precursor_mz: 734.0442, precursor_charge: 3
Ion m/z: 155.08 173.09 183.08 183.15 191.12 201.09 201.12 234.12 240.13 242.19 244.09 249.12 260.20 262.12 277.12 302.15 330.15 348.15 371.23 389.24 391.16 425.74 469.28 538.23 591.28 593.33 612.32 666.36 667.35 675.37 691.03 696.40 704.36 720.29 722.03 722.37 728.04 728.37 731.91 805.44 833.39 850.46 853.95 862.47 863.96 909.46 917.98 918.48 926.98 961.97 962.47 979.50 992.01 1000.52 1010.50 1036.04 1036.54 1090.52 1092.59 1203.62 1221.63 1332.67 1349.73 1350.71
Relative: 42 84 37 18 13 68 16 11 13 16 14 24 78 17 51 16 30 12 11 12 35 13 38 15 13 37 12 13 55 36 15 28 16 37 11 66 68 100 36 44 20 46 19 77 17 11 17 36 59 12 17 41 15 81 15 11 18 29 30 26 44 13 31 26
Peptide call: EAFENFIKELEKEGFEIK
Confidence in the match: 0.99
Mass error: +0.4 ppm
Matched intensity: 80%
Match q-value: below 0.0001
Protein's organism: Aquifex aeolicus
Measured neutral mass: 2199.111 Da
Residues the ladder does not order: K8-E9, L10-E11, G14-F15, I17-K18
Identified fragments: 260.20 y2 | 389.24 y3 | 593.33 y5 | 722.37 y6 | 850.46 y7 | 425.74 y7++ | 1092.59 y9 | 1349.73 y11 | 675.37 y11++ | 731.91 y12++ | 805.44 y13++ | 862.47 y14++ | 926.98 y15++ | 1000.52 y16++ | 667.35 y16+++ | 1036.04 y17++ | 691.03 y17+++ | 201.09 b2 | 348.15 b3 | 242.19 y2-H2O | 371.23 y3-H2O | 704.36 y6-H2O | 666.36 y11-H2O++ | 853.95 y14-NH3++ | 917.98 y15-H2O++ | 918.48 y15-NH3++ | 992.01 y16-NH3++ | 183.08 b2-H2O | 330.15 b3-H2O | 720.29 b6-H2O | 833.39 b7-H2O | 962.47 b8-NH3 | 1090.52 b9-H2O | 1203.62 b10-H2O | 961.97 b16-H2O++ | 173.09 a2 | 728.04 precursor-H2O+++ | 728.37 precursor-NH3+++ | 234.12 internal NF-CO | 244.09 internal EN | 249.12 internal FE-CO | 262.12 internal NF | 277.12 internal FE | 391.16 internal FEN | 538.23 internal FENF | 1036.54 y17++ 13C

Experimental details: Organism: Aquifex aeolicus. enzyme=trypsin. Recorded with HCD fragmentation (instrument: Q Exactive).